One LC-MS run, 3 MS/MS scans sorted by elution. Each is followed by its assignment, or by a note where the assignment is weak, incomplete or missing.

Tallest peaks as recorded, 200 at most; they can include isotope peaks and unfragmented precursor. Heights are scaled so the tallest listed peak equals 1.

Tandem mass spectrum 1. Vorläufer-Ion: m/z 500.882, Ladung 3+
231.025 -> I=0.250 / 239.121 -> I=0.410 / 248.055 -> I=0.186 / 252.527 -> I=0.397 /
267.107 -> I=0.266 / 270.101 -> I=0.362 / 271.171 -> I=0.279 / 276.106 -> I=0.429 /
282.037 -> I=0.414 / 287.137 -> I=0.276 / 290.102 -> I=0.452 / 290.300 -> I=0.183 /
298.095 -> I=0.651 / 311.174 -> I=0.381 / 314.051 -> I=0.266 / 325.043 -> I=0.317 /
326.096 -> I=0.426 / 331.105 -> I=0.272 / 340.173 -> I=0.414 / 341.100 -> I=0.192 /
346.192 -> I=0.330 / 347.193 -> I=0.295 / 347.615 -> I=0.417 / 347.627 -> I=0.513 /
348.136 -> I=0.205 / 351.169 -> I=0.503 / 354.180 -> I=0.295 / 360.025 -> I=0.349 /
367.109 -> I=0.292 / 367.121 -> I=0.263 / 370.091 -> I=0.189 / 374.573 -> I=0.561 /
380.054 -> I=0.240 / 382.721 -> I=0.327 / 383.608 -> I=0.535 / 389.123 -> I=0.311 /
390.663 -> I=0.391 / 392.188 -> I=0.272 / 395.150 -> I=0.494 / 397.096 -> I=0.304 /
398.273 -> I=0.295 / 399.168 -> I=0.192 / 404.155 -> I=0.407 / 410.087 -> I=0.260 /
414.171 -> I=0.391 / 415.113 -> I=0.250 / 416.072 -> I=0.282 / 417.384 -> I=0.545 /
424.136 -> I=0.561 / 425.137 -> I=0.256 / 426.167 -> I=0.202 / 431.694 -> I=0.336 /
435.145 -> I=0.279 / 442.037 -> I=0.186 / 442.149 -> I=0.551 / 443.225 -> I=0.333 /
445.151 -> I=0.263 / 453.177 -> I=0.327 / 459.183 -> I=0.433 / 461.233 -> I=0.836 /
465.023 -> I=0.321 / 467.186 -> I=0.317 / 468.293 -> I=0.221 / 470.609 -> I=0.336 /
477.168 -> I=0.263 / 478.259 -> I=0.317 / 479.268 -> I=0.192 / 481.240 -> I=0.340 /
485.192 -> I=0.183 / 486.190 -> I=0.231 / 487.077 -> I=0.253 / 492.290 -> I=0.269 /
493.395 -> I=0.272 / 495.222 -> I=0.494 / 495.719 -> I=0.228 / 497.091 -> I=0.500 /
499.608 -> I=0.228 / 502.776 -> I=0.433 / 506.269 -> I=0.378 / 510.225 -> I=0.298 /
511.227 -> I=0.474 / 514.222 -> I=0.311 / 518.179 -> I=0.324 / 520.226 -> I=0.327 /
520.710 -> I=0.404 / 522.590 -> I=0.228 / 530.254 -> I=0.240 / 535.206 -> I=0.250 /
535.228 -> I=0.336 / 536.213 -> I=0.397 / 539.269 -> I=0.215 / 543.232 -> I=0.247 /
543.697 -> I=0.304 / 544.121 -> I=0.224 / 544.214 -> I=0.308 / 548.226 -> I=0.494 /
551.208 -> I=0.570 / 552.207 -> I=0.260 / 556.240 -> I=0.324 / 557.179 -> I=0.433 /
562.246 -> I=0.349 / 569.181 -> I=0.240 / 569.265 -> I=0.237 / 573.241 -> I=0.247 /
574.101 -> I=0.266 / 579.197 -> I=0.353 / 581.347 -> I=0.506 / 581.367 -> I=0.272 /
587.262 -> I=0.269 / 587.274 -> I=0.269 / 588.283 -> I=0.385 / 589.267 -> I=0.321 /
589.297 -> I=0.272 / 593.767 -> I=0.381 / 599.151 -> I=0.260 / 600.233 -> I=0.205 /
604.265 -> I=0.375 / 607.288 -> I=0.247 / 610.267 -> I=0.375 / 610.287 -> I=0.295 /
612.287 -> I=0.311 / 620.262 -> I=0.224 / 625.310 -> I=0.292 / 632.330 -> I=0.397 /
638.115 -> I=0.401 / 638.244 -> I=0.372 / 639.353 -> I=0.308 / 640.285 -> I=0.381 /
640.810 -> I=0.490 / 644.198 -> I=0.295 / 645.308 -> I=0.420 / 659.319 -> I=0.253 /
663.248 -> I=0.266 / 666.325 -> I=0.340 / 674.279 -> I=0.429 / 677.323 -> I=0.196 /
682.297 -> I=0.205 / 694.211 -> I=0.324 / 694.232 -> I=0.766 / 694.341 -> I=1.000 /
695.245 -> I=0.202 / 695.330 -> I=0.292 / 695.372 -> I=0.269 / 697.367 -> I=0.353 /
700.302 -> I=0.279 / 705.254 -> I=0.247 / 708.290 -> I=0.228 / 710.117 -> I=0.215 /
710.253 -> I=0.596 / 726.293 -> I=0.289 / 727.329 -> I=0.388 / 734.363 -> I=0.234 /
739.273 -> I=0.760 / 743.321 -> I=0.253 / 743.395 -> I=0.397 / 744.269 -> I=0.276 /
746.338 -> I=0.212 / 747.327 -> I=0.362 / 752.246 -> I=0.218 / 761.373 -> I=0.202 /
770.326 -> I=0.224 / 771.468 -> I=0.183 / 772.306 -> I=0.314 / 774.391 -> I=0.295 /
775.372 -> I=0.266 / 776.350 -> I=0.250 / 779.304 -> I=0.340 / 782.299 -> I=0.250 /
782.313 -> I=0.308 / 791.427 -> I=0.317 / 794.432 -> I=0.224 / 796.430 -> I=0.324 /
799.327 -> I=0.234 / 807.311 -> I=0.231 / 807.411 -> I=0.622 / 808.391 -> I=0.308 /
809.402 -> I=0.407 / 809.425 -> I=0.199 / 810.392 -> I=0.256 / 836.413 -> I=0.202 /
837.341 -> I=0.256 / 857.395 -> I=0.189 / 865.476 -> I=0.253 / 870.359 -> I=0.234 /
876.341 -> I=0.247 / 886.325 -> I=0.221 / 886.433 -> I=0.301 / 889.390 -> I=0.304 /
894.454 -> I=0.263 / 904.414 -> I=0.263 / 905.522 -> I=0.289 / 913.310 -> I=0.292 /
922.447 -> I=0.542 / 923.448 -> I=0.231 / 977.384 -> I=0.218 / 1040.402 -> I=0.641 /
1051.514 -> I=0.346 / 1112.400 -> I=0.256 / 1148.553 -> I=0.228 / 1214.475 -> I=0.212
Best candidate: HC[Carbamidomethyl]SGHDLSEW[Dioxidation]LK (0.85)
Formula: C63H93N19O22S; Cleavages seen: 7 of 11
What each peak is:
mz,ion
270.10,a2
290.10,b5 2+
298.10,b2
347.63,b6 2+
367.12,b3-H2O
395.15,b7-H2O 2+
404.16,b7 2+
424.14,b4-H2O
425.14,b4-H2O 13C
442.15,b4
461.23,y3-NH3
478.26,y3
495.22,precursor-NH3 3+
530.25,y8 2+
551.21,a5
552.21,a5 13C
579.20,b5
589.30,y4-H2O
593.77,y10-NH3 2+
677.32,y5-NH3
682.30,y11 2+
694.23,b6
694.34,y5
807.31,b7
807.41,y6
876.34,b8-H2O
922.45,y7
923.45,y7 13C

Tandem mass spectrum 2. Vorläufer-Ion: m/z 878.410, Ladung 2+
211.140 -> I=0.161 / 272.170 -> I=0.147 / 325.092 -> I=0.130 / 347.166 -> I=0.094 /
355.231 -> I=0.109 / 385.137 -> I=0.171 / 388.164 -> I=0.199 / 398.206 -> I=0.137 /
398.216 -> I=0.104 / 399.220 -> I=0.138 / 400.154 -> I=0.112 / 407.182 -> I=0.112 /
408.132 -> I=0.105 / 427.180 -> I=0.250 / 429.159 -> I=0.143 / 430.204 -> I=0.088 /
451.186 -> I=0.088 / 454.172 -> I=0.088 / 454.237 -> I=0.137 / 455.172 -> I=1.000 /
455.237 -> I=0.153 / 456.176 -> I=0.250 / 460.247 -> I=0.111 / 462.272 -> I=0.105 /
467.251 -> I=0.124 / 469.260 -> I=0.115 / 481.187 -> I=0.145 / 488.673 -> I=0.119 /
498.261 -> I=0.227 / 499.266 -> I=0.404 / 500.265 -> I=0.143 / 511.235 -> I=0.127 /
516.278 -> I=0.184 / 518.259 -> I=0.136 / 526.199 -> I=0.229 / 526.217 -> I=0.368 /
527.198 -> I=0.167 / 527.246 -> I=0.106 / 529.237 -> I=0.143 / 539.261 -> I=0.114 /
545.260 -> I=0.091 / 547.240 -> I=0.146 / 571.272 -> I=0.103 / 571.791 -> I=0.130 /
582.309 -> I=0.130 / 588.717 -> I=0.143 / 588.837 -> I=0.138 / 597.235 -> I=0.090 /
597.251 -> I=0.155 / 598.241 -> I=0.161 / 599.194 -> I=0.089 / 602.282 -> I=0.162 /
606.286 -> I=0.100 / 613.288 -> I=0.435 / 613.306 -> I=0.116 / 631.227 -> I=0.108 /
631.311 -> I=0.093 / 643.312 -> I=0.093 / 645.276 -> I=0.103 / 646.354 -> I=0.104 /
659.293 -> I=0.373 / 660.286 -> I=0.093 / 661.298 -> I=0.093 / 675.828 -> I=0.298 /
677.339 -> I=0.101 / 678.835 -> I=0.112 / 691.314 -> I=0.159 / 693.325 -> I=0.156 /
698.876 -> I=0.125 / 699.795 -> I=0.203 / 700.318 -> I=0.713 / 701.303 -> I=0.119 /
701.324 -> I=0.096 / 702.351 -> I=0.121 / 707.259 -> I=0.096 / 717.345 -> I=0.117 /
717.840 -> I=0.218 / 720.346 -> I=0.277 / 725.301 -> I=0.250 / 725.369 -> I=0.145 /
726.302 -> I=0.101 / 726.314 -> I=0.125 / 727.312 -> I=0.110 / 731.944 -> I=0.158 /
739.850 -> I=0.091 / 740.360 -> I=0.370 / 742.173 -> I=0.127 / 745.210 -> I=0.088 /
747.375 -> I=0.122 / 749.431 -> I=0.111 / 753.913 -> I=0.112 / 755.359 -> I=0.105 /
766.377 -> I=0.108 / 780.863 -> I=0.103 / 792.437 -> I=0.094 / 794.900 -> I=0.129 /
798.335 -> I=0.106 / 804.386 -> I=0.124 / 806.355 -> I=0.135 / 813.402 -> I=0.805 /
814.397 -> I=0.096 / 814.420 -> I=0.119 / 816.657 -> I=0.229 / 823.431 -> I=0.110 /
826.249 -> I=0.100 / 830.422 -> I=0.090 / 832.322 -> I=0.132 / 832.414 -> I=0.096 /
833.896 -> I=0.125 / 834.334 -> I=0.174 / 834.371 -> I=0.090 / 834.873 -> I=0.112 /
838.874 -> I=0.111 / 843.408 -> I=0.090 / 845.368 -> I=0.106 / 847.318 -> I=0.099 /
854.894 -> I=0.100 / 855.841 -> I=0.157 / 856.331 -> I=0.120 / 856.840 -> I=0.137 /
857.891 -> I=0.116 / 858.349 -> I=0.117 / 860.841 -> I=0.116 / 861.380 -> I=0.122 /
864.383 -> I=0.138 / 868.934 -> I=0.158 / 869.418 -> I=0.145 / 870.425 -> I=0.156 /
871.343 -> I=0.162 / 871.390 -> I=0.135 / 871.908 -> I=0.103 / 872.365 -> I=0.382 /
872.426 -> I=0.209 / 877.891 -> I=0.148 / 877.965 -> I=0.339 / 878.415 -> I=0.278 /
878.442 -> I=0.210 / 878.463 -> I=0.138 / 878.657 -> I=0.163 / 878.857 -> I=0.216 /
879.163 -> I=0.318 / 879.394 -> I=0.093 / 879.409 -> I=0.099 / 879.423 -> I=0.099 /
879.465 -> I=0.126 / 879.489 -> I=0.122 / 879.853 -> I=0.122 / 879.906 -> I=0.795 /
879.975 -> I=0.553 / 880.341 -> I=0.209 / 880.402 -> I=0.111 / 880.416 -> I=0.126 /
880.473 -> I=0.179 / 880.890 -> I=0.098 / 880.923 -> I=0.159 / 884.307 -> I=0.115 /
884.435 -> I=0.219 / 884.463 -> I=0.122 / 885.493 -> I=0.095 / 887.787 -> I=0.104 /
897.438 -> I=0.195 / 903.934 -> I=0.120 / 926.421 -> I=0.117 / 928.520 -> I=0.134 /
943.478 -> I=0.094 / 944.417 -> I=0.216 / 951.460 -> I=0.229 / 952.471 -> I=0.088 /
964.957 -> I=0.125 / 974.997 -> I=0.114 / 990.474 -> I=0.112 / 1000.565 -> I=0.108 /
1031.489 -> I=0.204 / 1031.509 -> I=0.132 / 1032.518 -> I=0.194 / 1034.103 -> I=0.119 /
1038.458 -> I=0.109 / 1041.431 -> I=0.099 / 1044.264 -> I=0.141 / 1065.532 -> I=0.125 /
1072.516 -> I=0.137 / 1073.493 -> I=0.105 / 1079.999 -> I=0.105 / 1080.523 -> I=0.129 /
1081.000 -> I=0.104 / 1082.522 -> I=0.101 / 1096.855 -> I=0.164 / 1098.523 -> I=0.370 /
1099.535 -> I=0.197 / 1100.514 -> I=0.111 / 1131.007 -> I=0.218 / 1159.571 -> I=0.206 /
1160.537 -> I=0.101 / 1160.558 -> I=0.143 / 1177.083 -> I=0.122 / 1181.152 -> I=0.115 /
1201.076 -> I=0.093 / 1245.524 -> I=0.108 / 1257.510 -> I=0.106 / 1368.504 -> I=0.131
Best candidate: [Glu->pyro-Glu]-EIDDAAQFAISDPEPR (0.75)
What each peak is:
mz,ion
272.17,y2
347.17,int(AQF)
427.18,a4
429.16,int(SDPE)
455.17,b4
456.18,b4 13C
498.26,y4
526.22,b5
571.27,y10-H2O 2+
597.25,b6
613.29,y5
700.32,y6
701.32,y6 13C
725.30,b7
726.30,b7 13C
813.40,y7
869.42,precursor-H2O 2+
872.37,b8
884.44,y8
1031.51,y9
1159.57,y10

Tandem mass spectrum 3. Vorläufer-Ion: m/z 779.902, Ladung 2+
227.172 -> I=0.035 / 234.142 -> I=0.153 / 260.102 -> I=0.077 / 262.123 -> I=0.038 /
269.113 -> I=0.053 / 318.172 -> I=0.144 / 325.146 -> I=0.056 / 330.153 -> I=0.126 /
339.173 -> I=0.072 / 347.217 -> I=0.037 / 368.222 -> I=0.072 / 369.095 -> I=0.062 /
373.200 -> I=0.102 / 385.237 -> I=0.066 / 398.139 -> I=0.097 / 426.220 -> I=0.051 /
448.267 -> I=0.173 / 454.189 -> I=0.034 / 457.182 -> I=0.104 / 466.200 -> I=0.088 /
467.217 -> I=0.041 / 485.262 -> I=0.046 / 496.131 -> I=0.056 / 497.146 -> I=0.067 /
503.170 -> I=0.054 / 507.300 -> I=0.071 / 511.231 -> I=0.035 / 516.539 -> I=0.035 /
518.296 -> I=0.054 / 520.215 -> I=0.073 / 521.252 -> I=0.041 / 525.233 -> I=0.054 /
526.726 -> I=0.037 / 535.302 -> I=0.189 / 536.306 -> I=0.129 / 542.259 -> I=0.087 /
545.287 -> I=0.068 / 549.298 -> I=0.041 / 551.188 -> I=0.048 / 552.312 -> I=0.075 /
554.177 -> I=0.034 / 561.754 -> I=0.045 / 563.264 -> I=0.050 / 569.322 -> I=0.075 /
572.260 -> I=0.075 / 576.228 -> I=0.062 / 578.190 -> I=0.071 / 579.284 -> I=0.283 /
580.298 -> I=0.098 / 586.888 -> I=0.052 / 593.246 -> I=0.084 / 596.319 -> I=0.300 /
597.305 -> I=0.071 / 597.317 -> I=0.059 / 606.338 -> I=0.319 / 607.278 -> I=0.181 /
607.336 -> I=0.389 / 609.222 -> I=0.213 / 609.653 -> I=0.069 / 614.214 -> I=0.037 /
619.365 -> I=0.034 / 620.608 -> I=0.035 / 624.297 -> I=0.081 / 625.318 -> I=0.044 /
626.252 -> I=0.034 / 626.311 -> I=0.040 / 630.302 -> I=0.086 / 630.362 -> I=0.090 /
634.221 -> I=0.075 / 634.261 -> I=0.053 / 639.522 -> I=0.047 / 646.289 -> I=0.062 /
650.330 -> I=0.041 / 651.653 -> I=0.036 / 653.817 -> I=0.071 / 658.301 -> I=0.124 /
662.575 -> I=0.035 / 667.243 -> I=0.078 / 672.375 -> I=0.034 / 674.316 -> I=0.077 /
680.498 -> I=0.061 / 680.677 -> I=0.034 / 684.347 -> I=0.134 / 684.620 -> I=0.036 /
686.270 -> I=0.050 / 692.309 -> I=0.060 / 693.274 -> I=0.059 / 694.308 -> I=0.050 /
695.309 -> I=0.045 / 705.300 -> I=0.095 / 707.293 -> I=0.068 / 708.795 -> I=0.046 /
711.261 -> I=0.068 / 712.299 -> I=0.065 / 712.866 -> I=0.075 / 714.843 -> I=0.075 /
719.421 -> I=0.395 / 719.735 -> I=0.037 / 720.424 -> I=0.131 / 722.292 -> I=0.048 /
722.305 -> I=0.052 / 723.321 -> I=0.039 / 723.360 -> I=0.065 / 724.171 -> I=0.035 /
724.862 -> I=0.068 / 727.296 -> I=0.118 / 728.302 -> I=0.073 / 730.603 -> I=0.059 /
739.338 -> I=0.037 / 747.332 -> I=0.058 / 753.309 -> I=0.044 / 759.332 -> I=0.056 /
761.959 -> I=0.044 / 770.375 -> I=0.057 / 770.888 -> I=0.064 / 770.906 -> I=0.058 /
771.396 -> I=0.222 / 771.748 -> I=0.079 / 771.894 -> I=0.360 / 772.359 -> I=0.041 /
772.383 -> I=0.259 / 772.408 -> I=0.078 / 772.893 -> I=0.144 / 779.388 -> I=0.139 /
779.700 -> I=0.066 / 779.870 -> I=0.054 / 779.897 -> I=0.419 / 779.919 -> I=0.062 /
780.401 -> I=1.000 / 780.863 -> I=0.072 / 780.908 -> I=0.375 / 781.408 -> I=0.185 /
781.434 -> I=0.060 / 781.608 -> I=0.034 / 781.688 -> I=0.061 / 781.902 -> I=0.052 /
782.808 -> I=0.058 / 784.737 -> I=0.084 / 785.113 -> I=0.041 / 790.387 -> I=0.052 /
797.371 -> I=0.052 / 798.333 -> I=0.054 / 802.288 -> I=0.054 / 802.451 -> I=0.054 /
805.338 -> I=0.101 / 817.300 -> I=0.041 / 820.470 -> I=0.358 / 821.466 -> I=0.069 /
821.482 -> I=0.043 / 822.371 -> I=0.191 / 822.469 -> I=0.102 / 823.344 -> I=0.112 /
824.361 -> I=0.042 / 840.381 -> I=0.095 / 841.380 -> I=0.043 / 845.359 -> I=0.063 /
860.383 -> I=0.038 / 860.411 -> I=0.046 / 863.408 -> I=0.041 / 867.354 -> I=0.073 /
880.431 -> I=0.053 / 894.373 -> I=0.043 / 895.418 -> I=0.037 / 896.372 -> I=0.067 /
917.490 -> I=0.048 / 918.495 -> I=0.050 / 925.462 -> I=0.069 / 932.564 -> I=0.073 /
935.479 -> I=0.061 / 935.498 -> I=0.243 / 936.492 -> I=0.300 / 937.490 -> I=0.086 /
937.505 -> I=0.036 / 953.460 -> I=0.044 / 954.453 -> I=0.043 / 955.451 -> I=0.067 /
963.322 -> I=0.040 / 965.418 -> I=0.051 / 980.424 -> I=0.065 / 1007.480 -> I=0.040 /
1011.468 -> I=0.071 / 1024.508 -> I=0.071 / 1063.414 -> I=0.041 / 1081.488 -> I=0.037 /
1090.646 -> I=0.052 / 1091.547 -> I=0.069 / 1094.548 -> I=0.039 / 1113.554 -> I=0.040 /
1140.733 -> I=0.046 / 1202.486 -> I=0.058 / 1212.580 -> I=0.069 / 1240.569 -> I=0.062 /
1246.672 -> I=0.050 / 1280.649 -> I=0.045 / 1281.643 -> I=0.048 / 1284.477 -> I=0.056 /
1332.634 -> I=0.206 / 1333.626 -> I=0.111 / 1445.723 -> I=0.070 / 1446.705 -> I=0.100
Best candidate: LLD[Dehydrated]NWDTLASTLSK (0.85)
Formula: C70H111N17O23; Cleavages seen: 10 of 13
What each peak is:
mz,ion
227.17,b2
234.14,y2
325.15,int(LD[Dehydrated]N)
398.14,int(D[Dehydrated]NW)
448.27,y4
535.30,y5
536.31,y5 13C
606.34,y6
607.28,b5-NH3
624.30,b5
658.30,y12-NH3 2+
714.84,y13-NH3 2+
719.42,y7
720.42,y7 13C
722.31,b6-NH3
723.36,y13 2+
739.34,b6
770.91,precursor-H2O 2+
771.40,precursor-NH3 2+
771.89,precursor-NH3 2+ 13C
779.90,precursor 2+
802.45,y8-H2O
820.47,y8
821.47,y8 13C
822.37,b7-H2O
823.34,b7-NH3
840.38,b7
841.38,b7 13C
917.49,y9-H2O
918.50,y9-H2O 13C
935.50,y9
953.46,b8
1007.48,b9-NH3
1024.51,b9
1212.58,b11
1332.63,y12
1333.63,y12 13C
1445.72,y13

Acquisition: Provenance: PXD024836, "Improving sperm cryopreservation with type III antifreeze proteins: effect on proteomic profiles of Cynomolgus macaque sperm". Recorded for this sample: organism: Macaca fascicularis; material: sperm. Enzyme: trypsin. The measurements were made on timsTOF Pro.